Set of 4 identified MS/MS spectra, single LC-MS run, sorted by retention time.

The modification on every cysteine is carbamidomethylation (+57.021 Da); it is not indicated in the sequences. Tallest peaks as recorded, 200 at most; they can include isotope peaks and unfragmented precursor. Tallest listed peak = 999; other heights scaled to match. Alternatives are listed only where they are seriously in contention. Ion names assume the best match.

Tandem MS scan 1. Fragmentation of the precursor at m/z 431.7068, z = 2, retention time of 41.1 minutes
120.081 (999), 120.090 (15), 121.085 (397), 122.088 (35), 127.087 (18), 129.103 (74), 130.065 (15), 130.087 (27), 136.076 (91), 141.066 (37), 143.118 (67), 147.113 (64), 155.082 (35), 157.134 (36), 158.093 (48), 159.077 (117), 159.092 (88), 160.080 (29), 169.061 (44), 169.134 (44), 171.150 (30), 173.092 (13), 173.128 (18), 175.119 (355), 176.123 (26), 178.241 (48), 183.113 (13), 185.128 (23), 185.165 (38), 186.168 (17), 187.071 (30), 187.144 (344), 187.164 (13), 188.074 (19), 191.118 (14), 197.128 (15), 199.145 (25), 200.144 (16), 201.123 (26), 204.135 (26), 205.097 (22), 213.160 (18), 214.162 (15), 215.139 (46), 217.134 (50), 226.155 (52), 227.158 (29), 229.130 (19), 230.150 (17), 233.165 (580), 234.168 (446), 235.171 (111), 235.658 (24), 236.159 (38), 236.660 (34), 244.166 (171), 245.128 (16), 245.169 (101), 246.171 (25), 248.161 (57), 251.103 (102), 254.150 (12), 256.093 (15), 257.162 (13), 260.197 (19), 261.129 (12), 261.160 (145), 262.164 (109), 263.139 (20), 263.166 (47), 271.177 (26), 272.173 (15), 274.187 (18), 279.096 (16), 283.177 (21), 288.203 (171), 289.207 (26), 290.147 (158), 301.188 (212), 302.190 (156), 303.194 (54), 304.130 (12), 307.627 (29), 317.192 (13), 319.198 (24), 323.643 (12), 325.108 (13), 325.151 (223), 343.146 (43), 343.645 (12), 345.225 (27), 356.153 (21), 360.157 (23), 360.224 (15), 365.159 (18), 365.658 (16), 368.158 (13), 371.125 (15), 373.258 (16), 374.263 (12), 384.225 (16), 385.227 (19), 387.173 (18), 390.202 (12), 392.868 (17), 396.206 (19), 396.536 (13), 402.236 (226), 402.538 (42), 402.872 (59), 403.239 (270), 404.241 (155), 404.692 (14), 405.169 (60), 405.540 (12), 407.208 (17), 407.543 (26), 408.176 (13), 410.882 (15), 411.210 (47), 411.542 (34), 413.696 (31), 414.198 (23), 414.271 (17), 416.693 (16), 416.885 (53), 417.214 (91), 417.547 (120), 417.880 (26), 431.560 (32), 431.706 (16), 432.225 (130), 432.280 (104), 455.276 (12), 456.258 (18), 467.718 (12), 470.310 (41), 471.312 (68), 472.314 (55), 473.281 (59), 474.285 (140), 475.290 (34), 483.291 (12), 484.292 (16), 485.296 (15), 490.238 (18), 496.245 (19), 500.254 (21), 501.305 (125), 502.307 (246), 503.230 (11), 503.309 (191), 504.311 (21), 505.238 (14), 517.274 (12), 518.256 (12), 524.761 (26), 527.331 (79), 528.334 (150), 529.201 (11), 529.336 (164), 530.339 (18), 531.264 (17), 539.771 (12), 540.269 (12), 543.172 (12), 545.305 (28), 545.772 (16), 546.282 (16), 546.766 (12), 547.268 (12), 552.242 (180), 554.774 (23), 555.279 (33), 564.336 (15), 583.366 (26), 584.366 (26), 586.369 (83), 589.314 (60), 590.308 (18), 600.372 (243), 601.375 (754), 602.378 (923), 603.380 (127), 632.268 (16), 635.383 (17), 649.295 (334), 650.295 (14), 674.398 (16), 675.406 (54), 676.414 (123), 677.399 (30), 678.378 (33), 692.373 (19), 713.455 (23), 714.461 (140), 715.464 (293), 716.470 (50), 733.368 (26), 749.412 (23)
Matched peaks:
- y1 +R, 175.119
- y2 +L, 288.203
- y3 +W, 474.285
- y4 +D, 589.314
- y6 +GS, 733.368
- b2 +EG, 187.071
- y1-NH3, 158.093
- y2-NH3, 271.177
- b2-H2O, 169.061
- b3-H2O, 256.093
- b4-H2O, 371.125
- a2, 159.077
- p++, 431.706
- immonium W, 159.092
- a2 M+1, 160.080
- y1 M+1, 176.123
- y2 M+1, 289.207
- y3 M+1, 475.290
Rank 1: EGSDWLR 90%
Modifications: none
Error: +1.1 ppm
Share of listed intensity explained: 9%
Backbone bonds with an ion: 6 of 6
Likely interfering peptide: DAFGPVVR, charge 2, m/z 430.74; its peaks: y2 274.187, y3 373.258, y4 470.310, y5 527.331, y6 674.398

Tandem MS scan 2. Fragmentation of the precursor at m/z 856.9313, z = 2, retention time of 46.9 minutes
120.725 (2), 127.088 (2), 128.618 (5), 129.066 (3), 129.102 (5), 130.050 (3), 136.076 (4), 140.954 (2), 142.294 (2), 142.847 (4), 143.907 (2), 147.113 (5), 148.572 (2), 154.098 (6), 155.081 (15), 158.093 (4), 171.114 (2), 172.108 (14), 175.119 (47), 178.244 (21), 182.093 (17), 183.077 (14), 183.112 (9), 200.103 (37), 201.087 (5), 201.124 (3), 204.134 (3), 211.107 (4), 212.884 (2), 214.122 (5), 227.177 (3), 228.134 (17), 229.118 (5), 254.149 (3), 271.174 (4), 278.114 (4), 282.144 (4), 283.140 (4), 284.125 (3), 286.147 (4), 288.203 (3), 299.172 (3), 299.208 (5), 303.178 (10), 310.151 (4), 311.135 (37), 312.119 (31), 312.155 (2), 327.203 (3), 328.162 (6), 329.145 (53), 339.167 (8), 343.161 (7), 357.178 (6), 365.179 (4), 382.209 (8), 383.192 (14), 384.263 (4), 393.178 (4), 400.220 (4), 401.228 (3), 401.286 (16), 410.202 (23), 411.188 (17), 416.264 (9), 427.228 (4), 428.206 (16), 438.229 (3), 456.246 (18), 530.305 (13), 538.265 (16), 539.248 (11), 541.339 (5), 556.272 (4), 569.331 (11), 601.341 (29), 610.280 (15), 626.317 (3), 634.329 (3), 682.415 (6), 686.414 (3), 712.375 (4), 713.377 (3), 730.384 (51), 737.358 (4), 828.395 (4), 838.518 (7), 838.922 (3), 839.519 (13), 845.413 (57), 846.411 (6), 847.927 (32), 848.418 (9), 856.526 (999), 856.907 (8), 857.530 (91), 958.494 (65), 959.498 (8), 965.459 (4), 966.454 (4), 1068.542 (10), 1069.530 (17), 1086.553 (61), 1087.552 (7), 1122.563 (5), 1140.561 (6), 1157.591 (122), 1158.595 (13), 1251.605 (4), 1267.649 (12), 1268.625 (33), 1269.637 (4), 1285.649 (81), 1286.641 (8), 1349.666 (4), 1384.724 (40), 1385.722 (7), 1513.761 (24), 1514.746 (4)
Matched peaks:
- y1 +R, 175.119
- y2 +Q, 303.178
- y3 +L, 416.264
- y4 +N, 530.305
- y5 +A, 601.341
- y6 +E, 730.384
- y7 +D, 845.413
- y8 +L, 958.494
- y9 +Q, 1086.553
- y10 +A, 1157.591
- y11 +Q, 1285.649
- y12 +V, 1384.724
- y13 +E, 1513.761
- b2 +QA, 200.103
- b3 +E, 329.145
- b5 +VQ, 556.272
- y1-NH3, 158.093
- y2-NH3, 286.147
- y6-H2O, 712.375
- y9-H2O, 1068.542
- y9-NH3, 1069.530
- y10-NH3, 1140.561
- y11-H2O, 1267.649
- y11-NH3, 1268.625
- y11-H2O++, 634.329
- b2-H2O, 182.093
- b2-NH3, 183.077
- b3-H2O, 311.135
- b3-NH3, 312.119
- b4-H2O, 410.202
- b4-NH3, 411.188
- b5-H2O, 538.265
- b5-NH3, 539.248
- b6-NH3, 610.280
- b7-H2O, 737.358
- b9-NH3, 966.454
- a2, 172.108
- p-H2O++, 847.927
- p-NH3++, 848.418
- int. AE, 201.087
- int. EV-CO, 201.124
- int. EV-H2O, 211.107
- int. VQ, 228.134
- int. EV, 229.118
- int. VQA, 299.172
- int. QAQ, 328.162
- int. EVQ-H2O, 339.167
- int. EVQ, 357.178
- int. VQAQ, 427.228
- y6-H2O M+1, 713.377
- y7 M+1, 846.411
- y8 M+1, 959.498
- y9 M+1, 1087.552
- y10 M+1, 1158.595
- y11-NH3 M+1, 1269.637
- y12 M+1, 1385.722
Rank 1: QAEVQAQLDEANLQR 99%
Modifications: none
Error: -0.5 ppm
Share of listed intensity explained: 45%
Backbone bonds with an ion: 13 of 14

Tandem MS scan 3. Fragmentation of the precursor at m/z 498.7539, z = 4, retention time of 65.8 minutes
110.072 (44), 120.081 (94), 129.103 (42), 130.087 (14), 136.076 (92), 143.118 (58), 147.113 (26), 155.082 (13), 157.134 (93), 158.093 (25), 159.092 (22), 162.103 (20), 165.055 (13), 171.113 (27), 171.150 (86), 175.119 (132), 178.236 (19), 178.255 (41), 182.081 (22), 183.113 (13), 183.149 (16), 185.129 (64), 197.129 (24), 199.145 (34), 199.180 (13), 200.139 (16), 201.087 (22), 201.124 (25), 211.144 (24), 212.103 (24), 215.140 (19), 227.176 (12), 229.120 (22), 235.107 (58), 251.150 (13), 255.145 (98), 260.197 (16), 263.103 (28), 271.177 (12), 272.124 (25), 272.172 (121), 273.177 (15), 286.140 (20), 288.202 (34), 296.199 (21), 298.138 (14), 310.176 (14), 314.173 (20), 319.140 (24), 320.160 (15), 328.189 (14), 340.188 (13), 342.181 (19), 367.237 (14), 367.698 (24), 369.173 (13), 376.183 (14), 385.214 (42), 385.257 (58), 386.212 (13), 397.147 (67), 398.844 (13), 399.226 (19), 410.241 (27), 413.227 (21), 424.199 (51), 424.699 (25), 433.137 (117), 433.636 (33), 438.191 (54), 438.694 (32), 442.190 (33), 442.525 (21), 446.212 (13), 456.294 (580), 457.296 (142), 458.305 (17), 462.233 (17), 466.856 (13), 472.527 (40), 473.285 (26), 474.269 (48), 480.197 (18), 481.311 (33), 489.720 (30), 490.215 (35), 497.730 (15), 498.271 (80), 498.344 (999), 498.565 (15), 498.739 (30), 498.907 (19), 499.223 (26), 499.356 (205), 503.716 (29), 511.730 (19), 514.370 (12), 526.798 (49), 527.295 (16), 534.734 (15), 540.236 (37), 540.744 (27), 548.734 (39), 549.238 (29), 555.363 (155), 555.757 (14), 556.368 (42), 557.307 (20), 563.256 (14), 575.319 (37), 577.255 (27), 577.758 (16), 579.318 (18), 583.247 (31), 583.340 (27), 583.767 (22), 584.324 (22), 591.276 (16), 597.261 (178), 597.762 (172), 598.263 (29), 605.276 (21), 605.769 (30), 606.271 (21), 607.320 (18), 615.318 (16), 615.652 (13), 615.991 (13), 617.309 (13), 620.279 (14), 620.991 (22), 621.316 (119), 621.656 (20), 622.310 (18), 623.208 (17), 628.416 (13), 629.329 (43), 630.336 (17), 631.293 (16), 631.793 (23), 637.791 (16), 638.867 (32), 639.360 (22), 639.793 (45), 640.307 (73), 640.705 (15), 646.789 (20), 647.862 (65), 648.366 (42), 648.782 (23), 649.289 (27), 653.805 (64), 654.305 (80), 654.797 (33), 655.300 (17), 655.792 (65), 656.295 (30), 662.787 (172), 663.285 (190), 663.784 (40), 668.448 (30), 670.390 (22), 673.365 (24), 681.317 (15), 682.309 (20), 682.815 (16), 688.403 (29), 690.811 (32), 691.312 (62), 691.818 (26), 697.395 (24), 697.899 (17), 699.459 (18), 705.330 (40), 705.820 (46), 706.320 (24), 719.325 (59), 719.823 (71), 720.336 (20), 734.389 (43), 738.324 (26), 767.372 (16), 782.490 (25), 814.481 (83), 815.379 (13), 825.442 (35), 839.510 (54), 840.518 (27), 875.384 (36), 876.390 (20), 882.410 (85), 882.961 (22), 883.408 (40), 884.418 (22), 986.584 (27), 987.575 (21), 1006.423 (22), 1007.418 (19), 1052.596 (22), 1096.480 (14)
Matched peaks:
- y1 +R, 175.119
- y2 +P, 272.172
- y3 +L, 385.257
- y4 +A, 456.294
- y5 +V, 555.363
- y6 +L, 668.448
- y7 +N, 782.490
- y8 +G, 839.510
- y9 +F, 986.584
- y17+++, 620.991
- b6, 577.255
- b9 +EYH, 1006.423
- b9++, 503.716
- b12++ +FGN, 662.787
- b12+++, 442.190
- b13++ +L, 719.325
- y1-NH3, 158.093
- y2-NH3, 255.145
- int. PGG, 212.103
- int. FGN, 319.140
- immonium H, 110.072
- immonium F, 120.081
- immonium Y, 136.076
- y2 M+1, 273.177
- b12+++ M+1, 442.525
- y4 M+1, 457.296
- y5 M+1, 556.368
- b12++ M+1, 663.285
- b12++ M+2, 663.784
- b13++ M+1, 719.823
- y8 M+1, 840.518
- b9 M+1, 1007.418
Rank 1: MPGGPHEYHFGNLVALPR 99%
Modifications: none
Error: +1.5 ppm
Share of listed intensity explained: 29%
Backbone bonds with an ion: 11 of 17
Likely interfering peptide: VVELGGLHIIGTER, charge 3, m/z 498.29; its peaks: b2 199.145, b3 328.189, y4 462.233, y5 575.319, y6 688.403

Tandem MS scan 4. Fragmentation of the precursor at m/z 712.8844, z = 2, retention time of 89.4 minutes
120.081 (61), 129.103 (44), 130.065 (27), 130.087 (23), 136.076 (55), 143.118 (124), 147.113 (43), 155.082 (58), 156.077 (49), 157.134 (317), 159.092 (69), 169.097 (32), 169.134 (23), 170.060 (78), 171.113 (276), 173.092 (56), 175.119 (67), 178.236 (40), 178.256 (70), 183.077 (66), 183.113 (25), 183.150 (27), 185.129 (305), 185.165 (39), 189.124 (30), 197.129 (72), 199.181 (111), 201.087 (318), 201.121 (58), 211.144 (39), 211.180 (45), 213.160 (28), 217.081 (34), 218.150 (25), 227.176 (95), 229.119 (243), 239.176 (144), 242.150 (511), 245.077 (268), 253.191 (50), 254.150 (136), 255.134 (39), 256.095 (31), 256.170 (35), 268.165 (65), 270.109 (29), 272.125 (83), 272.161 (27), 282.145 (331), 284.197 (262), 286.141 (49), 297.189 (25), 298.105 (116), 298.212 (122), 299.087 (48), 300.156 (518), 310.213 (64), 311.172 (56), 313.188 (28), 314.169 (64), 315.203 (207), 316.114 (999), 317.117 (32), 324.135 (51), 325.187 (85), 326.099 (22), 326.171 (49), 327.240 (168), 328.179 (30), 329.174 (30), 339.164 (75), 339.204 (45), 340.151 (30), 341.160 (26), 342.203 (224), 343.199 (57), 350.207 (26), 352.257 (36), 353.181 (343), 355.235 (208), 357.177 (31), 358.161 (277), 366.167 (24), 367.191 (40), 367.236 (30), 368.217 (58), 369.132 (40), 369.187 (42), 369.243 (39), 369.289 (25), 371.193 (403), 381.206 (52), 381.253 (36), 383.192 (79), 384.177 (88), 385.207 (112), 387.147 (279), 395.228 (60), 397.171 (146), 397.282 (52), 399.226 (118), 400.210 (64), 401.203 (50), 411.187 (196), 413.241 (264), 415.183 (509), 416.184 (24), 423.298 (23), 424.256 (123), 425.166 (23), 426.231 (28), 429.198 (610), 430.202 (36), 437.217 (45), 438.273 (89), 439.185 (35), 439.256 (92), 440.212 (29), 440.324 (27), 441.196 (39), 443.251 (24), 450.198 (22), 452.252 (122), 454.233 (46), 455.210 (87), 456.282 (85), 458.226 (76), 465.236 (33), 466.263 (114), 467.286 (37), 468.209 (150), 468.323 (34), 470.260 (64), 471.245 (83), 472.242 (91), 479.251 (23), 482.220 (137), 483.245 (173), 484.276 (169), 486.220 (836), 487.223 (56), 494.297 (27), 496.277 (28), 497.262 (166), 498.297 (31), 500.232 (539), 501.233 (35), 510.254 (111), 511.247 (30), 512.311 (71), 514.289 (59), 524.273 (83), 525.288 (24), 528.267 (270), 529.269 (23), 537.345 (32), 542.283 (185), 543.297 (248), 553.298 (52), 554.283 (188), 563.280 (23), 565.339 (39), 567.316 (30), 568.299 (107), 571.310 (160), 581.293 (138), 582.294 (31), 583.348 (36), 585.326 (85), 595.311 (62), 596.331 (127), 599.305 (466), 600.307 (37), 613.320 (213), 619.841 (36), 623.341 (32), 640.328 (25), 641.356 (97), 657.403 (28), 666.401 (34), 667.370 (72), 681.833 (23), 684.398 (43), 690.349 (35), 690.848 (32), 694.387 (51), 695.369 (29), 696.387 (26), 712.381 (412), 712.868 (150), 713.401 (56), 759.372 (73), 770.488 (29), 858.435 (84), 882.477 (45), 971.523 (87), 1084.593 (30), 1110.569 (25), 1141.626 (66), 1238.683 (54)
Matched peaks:
- y1 +K, 147.113
- y2 +A, 218.150
- y3 +P, 315.203
- y5 +PM, 543.297
- y7 +TD, 759.372
- y8 +V, 858.435
- y9 +L, 971.523
- y11 +GL, 1141.626
- y12 +P, 1238.683
- y12++, 619.841
- b3 +WPG, 341.160
- b6 +LLV, 666.401
- b8 +TD, 882.477
- b10 +PM, 1110.569
- y1-H2O, 129.103
- y1-NH3, 130.087
- y2-NH3, 201.121
- immonium W, 159.092
Rank 1: WPGLLVTDPMPAK 90%
Modifications: none
Error: +0.6 ppm
Share of listed intensity explained: 6%
Backbone bonds with an ion: 10 of 12

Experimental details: The sample was sourced from Moorella thermoacetica ATCC 39073. The sample: strain: ATCC 39073. Cleaved with trypsin. Which instrument and fragmentation? Orbitrap Fusion Lumos and HCD.